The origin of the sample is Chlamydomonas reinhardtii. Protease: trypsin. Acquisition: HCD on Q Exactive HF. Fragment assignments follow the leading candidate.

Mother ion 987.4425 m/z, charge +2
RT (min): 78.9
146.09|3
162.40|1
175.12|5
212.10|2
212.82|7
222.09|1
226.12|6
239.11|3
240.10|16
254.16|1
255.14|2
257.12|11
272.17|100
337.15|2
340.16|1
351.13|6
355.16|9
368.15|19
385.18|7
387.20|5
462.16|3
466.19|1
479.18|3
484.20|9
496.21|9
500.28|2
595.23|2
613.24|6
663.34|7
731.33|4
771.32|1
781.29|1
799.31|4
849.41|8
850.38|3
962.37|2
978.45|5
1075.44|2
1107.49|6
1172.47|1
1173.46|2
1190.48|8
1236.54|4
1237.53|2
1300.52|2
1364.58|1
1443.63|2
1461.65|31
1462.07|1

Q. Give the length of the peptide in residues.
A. Residue count: 16.

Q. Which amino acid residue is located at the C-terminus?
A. Arginine, i.e. R.

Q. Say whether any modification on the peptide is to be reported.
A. No, none to report.

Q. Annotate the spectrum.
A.
mz,ion
175.12,y(1) +R
272.17,y(2) +P
387.20,y(3) +D
500.28,y(4) +I
663.34,y(5) +Y
849.41,y(7) +GE
978.45,y(8) +E
1107.49,y(9) +E
1236.54,y(10) +E
1461.65,y(12) +PQ
731.33,y(12) 2+
257.12,b(2) +QQ
385.18,b(3) +Q
254.16,y(2)-H2O
255.14,y(2)-NH3
1443.63,y(12)-H2O
239.11,b(2)-H2O
240.10,b(2)-NH3
368.15,b(3)-NH3
496.21,b(4)-NH3
226.12,int QP
337.15,int PQE-H2O
355.16,int PQE
484.20,int PQEE
613.24,int PQEEE

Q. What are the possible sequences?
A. QQQQPQEEEGEYIDPR
Reliability: 99%

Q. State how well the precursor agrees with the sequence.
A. Theory gives m/z 987.4454; the error is then -2.9 ppm.

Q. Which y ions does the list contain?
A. y1, y2, y3, y4, y5, y7, y8, y9, y10 and y12.